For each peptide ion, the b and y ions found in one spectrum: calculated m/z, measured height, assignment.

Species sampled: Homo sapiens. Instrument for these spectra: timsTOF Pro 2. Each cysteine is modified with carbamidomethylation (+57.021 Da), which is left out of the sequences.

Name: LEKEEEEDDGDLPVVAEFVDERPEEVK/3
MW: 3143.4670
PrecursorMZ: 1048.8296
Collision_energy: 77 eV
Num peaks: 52
243.134 770 b(2)
246.181 715 y(2)
371.229 678 b(3)
375.224 495 y(3)
443.735 779 y(7)++
500.271 770 b(4)
501.717 715 b(8)++
559.230 229 b(9)++
601.319 605 y(5)
624.317 596 y(10)++
629.314 834 b(5)
645.254 724 b(11)++
688.838 532 y(11)++
701.796 586 b(12)++
724.357 605 y(12)++
750.323 651 b(13)++
757.420 422 y(6)
758.357 843 b(6)
773.891 798 y(13)++
799.857 614 b(14)++
823.425 596 y(14)++
871.952 596 y(15)++
886.463 321 y(7)
887.399 623 b(7)
928.494 330 y(16)++
1001.490 376 y(8)
1002.426 403 b(8)
1014.518 669 y(18)++
1022.965 110 b(18)++
1072.031 358 y(19)++
1100.558 467 y(9)
1117.453 394 b(9)
1129.545 376 y(20)++
1130.013 687 b(20)++
1194.066 513 y(21)++
1194.534 632 b(21)++
1247.627 82 y(10)
1258.587 412 y(22)++
1289.502 211 b(11)
1321.111 495 b(23)++
1323.109 999 y(23)++
1376.669 339 y(11)
1385.633 412 b(24)++
1387.630 788 y(24)++
1402.586 623 b(12)
1447.706 522 y(12)
1450.154 82 b(25)++
1499.638 183 b(13)
1546.775 220 y(13)
1645.843 247 y(14)
1697.775 339 b(15)
1742.896 220 y(15)

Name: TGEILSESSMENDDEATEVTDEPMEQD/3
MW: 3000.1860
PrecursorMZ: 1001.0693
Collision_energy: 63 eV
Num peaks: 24
262.103 227 y(2)
288.119 985 b(3)
391.146 448 y(3)
401.203 992 b(4)
514.287 558 b(5)
522.186 344 y(4)
601.319 372 b(6)
619.239 999 y(5)
730.362 338 b(7)
748.282 193 y(6)
817.394 896 b(8)
863.309 158 y(7)
904.426 207 b(9)
964.356 413 y(8)
1035.466 255 b(10)
1063.425 200 y(9)
1164.509 317 b(11)
1192.467 241 y(10)
1278.552 76 b(12)
1364.552 165 y(12)
1393.579 296 b(13)
1508.606 289 b(14)
1637.648 62 b(15)
1708.685 234 b(16)

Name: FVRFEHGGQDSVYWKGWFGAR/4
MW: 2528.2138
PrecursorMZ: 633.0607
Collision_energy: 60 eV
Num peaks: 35
175.119 317 y(1)
246.156 303 y(2)
247.144 178 b(2)
303.178 709 y(3)
340.182 299 b(5)++
403.245 357 b(3)
408.711 424 b(6)++
411.224 406 y(7)++
437.222 317 b(7)++
450.246 727 y(4)
465.733 294 b(8)++
504.264 152 y(8)++
529.762 415 b(9)++
550.314 415 b(4)
587.275 714 b(10)++
630.791 410 b(11)++
636.325 379 y(5)
679.356 883 b(5)
680.326 116 b(12)++
693.347 999 y(6)
816.415 830 b(6)
821.442 352 y(7)
854.897 348 b(14)++
857.410 241 y(15)++
873.437 241 b(7)
930.458 321 b(8)
1007.521 326 y(8)
1058.517 183 b(9)
1170.584 165 y(9)
1173.544 223 b(10)
1191.580 250 y(20)++
1260.576 45 b(11)
1269.653 219 y(10)
1356.685 201 y(11)
1359.644 187 b(12)

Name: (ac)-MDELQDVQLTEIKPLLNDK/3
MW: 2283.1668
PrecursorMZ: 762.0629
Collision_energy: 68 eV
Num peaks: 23
174.058 625 b(1)
262.140 300 y(2)
289.085 999 b(2)
376.183 755 y(3)
418.128 723 b(3)
489.267 374 y(4)
531.212 609 b(4)
585.840 666 y(10)++
602.351 577 y(5)
699.404 894 y(6)
706.411 390 y(12)++
755.946 203 y(13)++
813.459 625 y(14)++
827.499 447 y(7)
934.030 430 y(16)++
940.583 414 y(8)
1069.538 227 b(18)++
1069.625 89 y(9)
1170.673 471 y(10)
1283.757 187 y(11)
1411.816 366 y(12)
1510.884 471 y(13)
1625.911 73 y(14)

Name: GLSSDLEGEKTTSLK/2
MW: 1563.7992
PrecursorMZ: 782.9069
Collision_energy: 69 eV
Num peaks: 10
258.145 999 b(3)
260.197 505 y(2)
347.229 846 y(3)
677.419 611 y(6)
863.483 576 y(8)
992.526 235 y(9)
1117.537 552 b(11)
1218.585 317 b(12)
1305.617 294 b(13)
1394.701 588 y(13)

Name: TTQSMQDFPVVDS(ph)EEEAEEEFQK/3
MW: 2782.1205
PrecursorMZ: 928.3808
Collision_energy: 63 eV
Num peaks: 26
276.145 487 y(4)++
331.161 406 b(3)
405.187 487 y(6)++
418.193 999 b(4)
422.240 471 y(3)
549.234 650 b(5)
551.282 406 y(4)
677.292 414 b(6)
680.325 699 y(5)
775.283 577 y(12)++
792.319 569 b(7)
809.368 81 y(6)
824.817 479 y(13)++
880.405 430 y(7)
922.877 812 y(15)++
939.388 471 b(8)
1009.447 723 y(8)
1036.440 503 b(9)
1135.509 73 b(10)
1138.490 788 y(9)
1234.577 341 b(11)
1267.532 81 y(10)
1434.531 300 y(11)
1549.558 268 y(12)
1648.626 89 y(13)
1903.730 219 b(16)

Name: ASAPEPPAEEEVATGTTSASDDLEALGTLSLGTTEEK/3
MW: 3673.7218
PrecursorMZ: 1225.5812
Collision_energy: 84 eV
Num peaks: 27
276.155 735 y(2)
327.166 970 b(4)
405.198 881 y(3)
456.209 984 b(5)
506.246 925 y(4)
568.296 852 y(11)++
607.293 779 y(5)
664.315 808 y(6)
721.352 808 b(8)
777.399 838 y(7)
850.394 881 b(9)
864.431 500 y(8)
977.515 881 y(9)
979.437 279 b(10)
1078.563 441 y(10)
1108.479 838 b(11)
1135.584 691 y(11)
1207.548 147 b(12)
1234.598 558 y(25)++
1248.668 720 y(12)
1278.585 999 b(13)
1319.705 500 y(13)
1379.633 676 b(14)
1436.654 588 b(15)
1448.748 970 y(14)
1610.267 353 y(32)++
1725.781 632 b(18)

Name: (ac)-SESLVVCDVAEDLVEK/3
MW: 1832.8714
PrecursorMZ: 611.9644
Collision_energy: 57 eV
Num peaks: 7
346.124 777 b(3)
375.224 983 y(3)
459.209 999 b(4)
558.277 761 b(5)
732.377 507 y(6)
803.415 729 y(7)
1177.541 412 y(10)

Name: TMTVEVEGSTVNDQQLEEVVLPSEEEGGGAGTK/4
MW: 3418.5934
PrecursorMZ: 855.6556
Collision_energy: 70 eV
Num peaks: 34
233.095 999 b(2)
245.635 671 y(6)++
248.160 507 y(2)
305.182 428 y(3)
334.143 785 b(3)
376.219 464 y(4)
433.212 507 b(4)
433.241 542 y(5)
490.262 749 y(6)
511.225 435 y(11)++
547.283 799 y(7)
559.752 692 y(12)++
562.254 828 b(5)
616.294 342 y(13)++
661.323 328 b(6)
676.326 578 y(8)
790.365 478 b(7)
805.369 371 y(9)
844.405 235 y(17)++
847.387 293 b(8)
934.411 699 y(10)
934.419 564 b(9)
1021.443 585 y(11)
1035.466 314 b(10)
1086.519 243 y(21)++
1118.496 956 y(12)
1231.580 806 y(13)
1248.578 71 b(12)
1315.625 64 y(26)++
1330.649 86 y(14)
1429.681 221 y(28)++
1429.717 78 y(15)
1619.722 143 b(15)
1687.802 271 y(17)

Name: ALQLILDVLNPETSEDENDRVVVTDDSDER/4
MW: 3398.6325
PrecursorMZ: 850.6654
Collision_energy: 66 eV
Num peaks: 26
175.119 999 y(1)
304.162 619 y(2)
311.127 559 y(5)++
313.187 500 b(3)
426.271 859 b(4)
506.221 100 y(4)
539.355 729 b(5)
621.247 599 y(5)
652.439 250 b(6)
736.274 460 y(6)
760.353 769 y(13)++
767.466 200 b(7)
824.874 280 y(14)++
837.322 400 y(7)
866.535 240 b(8)
882.388 200 y(15)++
936.391 350 y(8)
946.909 819 y(16)++
979.619 420 b(9)
990.425 759 y(17)++
1035.459 589 y(9)
1040.949 509 y(18)++
1105.470 649 y(19)++
1153.996 619 y(20)++
1211.018 539 y(21)++
1267.560 619 y(22)++

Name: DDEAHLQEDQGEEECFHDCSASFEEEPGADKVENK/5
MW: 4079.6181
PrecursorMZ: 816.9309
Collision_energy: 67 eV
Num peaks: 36
231.061 426 b(2)
261.156 733 y(2)
284.604 659 b(5)++
341.146 500 b(6)++
360.104 120 b(3)
390.198 373 y(3)
402.217 406 y(7)++
430.727 380 y(8)++
431.141 473 b(4)
479.254 999 y(9)++
489.267 606 y(4)
527.210 400 b(9)++
543.775 653 y(10)++
568.200 939 b(5)
617.362 146 y(5)
681.284 426 b(6)
732.389 519 y(6)
789.868 793 y(14)++
803.426 519 y(7)
809.342 366 b(7)
860.447 446 y(8)
893.329 400 b(15)++
938.385 226 b(8)
948.918 846 y(17)++
957.500 939 y(9)
1006.431 480 y(18)++
1035.392 140 b(17)++
1053.412 333 b(9)
1086.543 480 y(10)
1181.471 240 b(10)
1215.585 606 y(11)
1238.492 360 b(11)
1344.628 60 y(12)
1357.553 440 y(23)++
1491.696 346 y(13)
1578.728 366 y(14)